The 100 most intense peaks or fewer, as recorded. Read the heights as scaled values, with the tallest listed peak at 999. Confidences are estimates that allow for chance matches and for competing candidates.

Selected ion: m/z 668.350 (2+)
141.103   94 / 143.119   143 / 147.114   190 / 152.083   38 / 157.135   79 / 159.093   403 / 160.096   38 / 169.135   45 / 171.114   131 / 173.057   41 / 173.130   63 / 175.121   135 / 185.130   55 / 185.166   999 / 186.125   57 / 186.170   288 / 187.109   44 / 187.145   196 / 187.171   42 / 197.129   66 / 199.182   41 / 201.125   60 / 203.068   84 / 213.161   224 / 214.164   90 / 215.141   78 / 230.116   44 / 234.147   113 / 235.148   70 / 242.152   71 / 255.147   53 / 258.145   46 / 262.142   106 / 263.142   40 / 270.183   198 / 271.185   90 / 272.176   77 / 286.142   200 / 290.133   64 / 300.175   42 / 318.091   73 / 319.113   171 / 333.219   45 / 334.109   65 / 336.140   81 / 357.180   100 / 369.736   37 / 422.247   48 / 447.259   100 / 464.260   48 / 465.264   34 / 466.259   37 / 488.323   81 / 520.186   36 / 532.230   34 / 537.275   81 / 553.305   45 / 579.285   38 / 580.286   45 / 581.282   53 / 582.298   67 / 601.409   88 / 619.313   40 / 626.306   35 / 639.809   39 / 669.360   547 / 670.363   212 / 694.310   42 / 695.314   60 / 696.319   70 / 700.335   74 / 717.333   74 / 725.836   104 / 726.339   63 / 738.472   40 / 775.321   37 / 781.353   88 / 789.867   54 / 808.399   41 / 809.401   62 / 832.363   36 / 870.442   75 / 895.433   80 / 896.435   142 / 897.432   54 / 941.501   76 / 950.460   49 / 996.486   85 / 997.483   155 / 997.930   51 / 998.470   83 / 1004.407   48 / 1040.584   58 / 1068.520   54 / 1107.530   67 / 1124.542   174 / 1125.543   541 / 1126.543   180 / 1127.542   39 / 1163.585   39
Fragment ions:
147.114 y1
185.166 a2
186.170 a2 M+1
187.171 a2 M+2
213.161 b2
230.116 int(GAT)
234.147 y2
242.152 int(IGA)
270.183 b3
333.219 y3
464.260 y4
579.285 y5
694.310 y6
Peptide call: VIGATSLDDMVSK
Chance of being right: 0.99
Mods: none | Elemental formula: C56H98N14O21S | Share of listed intensity explained: 23% | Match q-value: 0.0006 | From protein: 6-phosphogluconate dehydrogenase, decarboxylating (733113, Q1HPX8) | Observed mass: 1334.685 Da | Stretches of unproven order: V1-I2, A4-L7

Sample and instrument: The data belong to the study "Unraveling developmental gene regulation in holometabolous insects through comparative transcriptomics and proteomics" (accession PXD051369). Sample: Bombyx mori. Sample conditions: material: whole animal; time: egg, freshly laid (white); stage: egg. Proteolysis was carried out with trypsin. How were the spectra acquired? On Orbitrap Exploris 480, using HCD.